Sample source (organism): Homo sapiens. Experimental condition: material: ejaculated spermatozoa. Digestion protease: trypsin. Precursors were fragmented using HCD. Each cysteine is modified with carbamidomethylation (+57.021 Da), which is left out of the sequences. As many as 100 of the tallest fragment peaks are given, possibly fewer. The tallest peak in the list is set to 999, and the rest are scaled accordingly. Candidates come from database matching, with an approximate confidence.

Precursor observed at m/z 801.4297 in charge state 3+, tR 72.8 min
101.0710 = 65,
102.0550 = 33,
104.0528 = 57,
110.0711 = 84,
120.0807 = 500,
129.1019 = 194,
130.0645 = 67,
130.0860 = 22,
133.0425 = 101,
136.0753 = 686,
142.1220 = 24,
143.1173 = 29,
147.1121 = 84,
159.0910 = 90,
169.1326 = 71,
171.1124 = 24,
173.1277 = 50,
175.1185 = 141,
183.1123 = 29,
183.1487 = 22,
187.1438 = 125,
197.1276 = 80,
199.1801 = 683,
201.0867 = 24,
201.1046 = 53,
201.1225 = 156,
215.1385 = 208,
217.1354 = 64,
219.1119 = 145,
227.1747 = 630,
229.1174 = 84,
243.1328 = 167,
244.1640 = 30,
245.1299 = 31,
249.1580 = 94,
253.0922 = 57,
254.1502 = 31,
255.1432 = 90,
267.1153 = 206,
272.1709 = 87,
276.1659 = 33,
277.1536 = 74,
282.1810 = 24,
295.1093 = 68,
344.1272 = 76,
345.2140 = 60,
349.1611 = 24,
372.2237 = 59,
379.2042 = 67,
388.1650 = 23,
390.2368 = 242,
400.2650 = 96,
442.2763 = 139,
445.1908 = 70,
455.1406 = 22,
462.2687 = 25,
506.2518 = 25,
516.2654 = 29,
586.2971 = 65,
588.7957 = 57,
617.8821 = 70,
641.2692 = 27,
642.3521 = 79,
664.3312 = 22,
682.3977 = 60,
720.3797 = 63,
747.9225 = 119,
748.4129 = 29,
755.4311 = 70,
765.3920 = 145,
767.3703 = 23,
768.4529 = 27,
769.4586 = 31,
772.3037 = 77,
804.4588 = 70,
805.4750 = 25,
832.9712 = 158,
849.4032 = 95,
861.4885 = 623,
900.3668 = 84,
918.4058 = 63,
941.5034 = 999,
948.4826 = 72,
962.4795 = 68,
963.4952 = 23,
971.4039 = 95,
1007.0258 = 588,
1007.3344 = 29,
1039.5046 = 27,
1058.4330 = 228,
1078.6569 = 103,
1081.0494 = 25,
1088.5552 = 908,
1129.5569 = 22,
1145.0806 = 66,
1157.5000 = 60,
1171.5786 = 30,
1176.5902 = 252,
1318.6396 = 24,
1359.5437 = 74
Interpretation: LLYMCGGLMERPLILAEVAPR
Confidence: very strong, 99%
Other contenders: n/a
Modified residues: only the fixed ones
Chemical formula: C107H180N28O28S3
Calculated monoisotopic mass: 2401.2684 Da
Share of listed intensity explained: 62%
Bond coverage: 16 of 20
Protein: Dynein axonemal heavy chain 17 (DNAH17, Q9UFH2)
Protein positions: 524-544
Species: Homo sapiens
Observed mass: 2401.267 Da
Residues whose order the peaks leave open: P12-I14, A16-E17, V18-A19
Assignments:
y17++ 941.50
y19++ 1088.56
Imm-Y 136.08
a2 199.18
b2 227.17
y16++ 861.49
y18++ 1007.03
b3 390.24
YM-CO internal 267.12
y15++ 832.97
EV-CO internal 201.12
y1 175.12
y4 442.28
y13++ 747.92
y10 1078.66
Imm-C(cam) 133.04
y2-NH3 255.14
y2 272.17
EV internal 229.12
y6 642.35
y5-H2O++ 277.15
y14++ 804.46
y7 755.43
y11++ 617.88
YM internal 295.11
y20++ 1145.08
LM-CO internal 217.14
y12++ 682.40
b3-H2O 372.22
Imm-M 104.05
Imm-E 102.06
LM internal 245.13
GL-CO internal 143.12
AE internal 201.09
GL internal 171.11
CGGL internal 388.17
YMC internal 455.14